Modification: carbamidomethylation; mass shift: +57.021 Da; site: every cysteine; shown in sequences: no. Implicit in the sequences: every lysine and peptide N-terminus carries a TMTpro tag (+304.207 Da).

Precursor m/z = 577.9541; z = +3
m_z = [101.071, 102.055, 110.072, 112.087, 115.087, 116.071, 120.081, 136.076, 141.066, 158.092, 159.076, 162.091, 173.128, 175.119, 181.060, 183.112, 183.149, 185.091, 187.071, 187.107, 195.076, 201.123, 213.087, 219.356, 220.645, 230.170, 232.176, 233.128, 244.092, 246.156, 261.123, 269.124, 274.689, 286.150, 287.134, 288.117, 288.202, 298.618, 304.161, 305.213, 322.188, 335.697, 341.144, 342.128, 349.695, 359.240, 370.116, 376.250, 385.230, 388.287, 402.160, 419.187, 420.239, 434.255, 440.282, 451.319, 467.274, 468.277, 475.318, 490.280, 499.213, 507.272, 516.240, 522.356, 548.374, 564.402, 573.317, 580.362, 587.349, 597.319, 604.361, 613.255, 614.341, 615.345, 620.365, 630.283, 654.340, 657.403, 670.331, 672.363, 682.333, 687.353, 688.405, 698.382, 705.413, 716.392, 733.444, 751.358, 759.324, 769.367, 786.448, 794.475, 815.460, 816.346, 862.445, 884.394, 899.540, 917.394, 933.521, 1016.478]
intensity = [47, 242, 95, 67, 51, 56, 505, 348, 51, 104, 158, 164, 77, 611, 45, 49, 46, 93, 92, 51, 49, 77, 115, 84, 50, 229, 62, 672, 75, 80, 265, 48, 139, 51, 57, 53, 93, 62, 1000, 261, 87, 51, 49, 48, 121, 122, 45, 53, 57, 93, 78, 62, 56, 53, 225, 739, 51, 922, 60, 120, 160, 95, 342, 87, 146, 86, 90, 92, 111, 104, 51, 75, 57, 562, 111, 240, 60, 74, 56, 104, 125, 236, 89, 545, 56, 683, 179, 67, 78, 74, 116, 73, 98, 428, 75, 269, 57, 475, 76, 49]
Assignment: YFTVTGENPDER
Chance of being right: 0.99
PTMs: only the fixed ones | Calculated monoisotopic mass: 1730.8436 Da | Precursor error: -1.8 ppm | Backbone bonds with an ion: 11 of 11 | Source protein: Syntaxin-121 (SYP121, Q9ZSD4) | Position in protein: 172-183 | Order not shown by the fragments: none
Fragment matches: immonium E = 102.055, immonium R-NH3 = 112.087, immonium F = 120.081, immonium Y = 136.076, internal TG-H2O = 141.066, y1-NH3 = 158.092, internal TG = 159.076, internal TV-CO = 173.128, y1 = 175.119, internal TV-H2O = 183.112, internal PD-CO = 185.091, internal GE = 187.071, internal TV = 201.123, internal PD = 213.087, internal EN = 244.092, y2-H2O = 286.150, y2-NH3 = 287.134, internal TGE = 288.117, y2 = 304.161, intact tag = 305.213, internal ENP = 341.144, internal PDE = 342.128, y3-NH3 = 402.160, y3 = 419.187, a1 = 440.282, b1 = 468.277, y4-NH3 = 499.213, y4 = 516.240, a2 = 587.349, y5-NH3 = 613.255, b2 = 615.345, y5 = 630.283, b3-H2O = 698.382, b3 = 716.392, y6 = 759.324, b4 = 815.460, y7 = 816.346, y8 = 917.394
Probably mixed in: YEGDDVNM[+15.9949]MLAR (3+), giving y2 = 246.156, y3 = 359.240, y4 = 490.280, b2 = 597.319, b3 = 654.340, y6 = 751.358, b4 = 769.367, b5 = 884.394

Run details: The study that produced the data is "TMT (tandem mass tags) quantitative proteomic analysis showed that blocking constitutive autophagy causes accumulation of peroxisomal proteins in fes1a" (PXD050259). Taxon: Arabidopsis thaliana. The sample: material: seedlings; medium: MS solid medium. Proteolytic enzyme: trypsin. How were the spectra acquired? On Q Exactive HF, using HCD.